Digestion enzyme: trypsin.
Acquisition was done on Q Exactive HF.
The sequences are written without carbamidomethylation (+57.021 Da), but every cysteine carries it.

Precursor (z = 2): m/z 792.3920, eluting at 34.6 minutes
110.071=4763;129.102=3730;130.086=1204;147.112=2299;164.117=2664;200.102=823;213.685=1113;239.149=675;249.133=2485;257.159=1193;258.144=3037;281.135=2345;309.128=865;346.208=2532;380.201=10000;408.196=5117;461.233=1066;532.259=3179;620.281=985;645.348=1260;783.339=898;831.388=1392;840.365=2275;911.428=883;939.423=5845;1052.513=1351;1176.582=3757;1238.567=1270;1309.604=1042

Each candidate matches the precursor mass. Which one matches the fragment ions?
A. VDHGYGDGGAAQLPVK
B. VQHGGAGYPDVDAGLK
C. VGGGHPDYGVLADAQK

Candidate C, VGGGHPDYGVLADAQK.

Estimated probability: 99%
Fragment ions:
- Imm-H, 110.071
- a2, 129.102
- y1-NH3, 130.086
- y1, 147.112
- internal AQ, 200.102
- y2-H2O, 257.159
- y2-NH3, 258.144
- internal GGGH, 309.128
- y3, 346.208
- a5, 380.201
- b5, 408.196
- y4, 461.233
- y5, 532.259
- b7, 620.281
- y6, 645.348
- b8, 783.339
- b9, 840.365
- a10, 911.428
- b10, 939.423
- b11, 1052.513
- y11, 1176.582
- b13, 1238.567
- b14, 1309.604